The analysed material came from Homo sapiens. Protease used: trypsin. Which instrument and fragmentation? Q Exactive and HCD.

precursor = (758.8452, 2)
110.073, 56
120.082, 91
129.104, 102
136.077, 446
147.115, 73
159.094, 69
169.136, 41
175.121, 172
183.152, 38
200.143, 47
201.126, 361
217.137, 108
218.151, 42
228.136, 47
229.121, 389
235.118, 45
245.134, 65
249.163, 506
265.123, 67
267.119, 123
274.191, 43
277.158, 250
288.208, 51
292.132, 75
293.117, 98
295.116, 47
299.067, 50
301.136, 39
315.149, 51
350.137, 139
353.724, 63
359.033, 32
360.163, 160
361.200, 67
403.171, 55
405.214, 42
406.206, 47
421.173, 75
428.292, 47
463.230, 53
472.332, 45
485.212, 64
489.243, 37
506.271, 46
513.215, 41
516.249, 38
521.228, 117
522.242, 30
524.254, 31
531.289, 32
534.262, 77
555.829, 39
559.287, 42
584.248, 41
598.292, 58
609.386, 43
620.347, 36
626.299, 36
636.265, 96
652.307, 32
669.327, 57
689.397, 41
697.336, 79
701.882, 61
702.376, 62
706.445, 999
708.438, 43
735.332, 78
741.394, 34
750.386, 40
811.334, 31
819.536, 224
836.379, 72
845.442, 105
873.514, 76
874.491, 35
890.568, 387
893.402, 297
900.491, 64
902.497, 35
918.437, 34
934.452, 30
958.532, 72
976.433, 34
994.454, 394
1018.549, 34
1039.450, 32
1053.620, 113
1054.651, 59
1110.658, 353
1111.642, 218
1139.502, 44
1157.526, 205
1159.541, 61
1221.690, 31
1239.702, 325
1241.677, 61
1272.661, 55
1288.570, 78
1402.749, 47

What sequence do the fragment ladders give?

For the precursor at m/z 758.8452 in charge state 2+, the neutral mass is 1515.676 Da.

y ladder, starting at 19.018 for water plus a proton, read from the C-terminus:
y1 175.121: +156.103 = R
y2 361.200: +186.079 = W
y3 521.228: +160.028 = C(+57.02)
y4 636.265: +115.037 = D
y5 735.332: +99.067 = V
y6 836.379: +101.047 = T
y7 893.402: +57.023 = G
y8 994.454: +101.052 = T
y9 1157.526: +163.072 = Y
y10 1288.570: +131.044 = M
Spacing between the final y ion and MH+: 228.11 = a gap (could be D + L/I, or E + V, or M + P, in either order)

In the b series, reading runs from the N-terminus and begins at a proton (1.007):
b2 229.121: +228.114 = a gap (could be D + L/I, or E + V, in either order)
b3 360.163: +131.042 = M

From these steps alone: {228.114}MYTGTVDC[Carbamidomethyl]WR.

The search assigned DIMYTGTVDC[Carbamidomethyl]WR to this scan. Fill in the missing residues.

Gap 228.114 -> DI (228.111)
Calculated mass 1515.649 Da; observed 1515.676 Da.

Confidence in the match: secure
Matched peaks:
175.121 y1 +R
361.200 y2 +W
521.228 y3 +C[Carbamidomethyl]
636.265 y4 +D
735.332 y5 +V
836.379 y6 +T
893.402 y7 +G
994.454 y8 +T
1157.526 y9 +Y
1288.570 y10 +M
229.121 b2 +DI
360.163 b3 +M
976.433 y8-H2O
1139.502 y9-H2O
201.126 a2
136.077 Y immonium
159.094 W immonium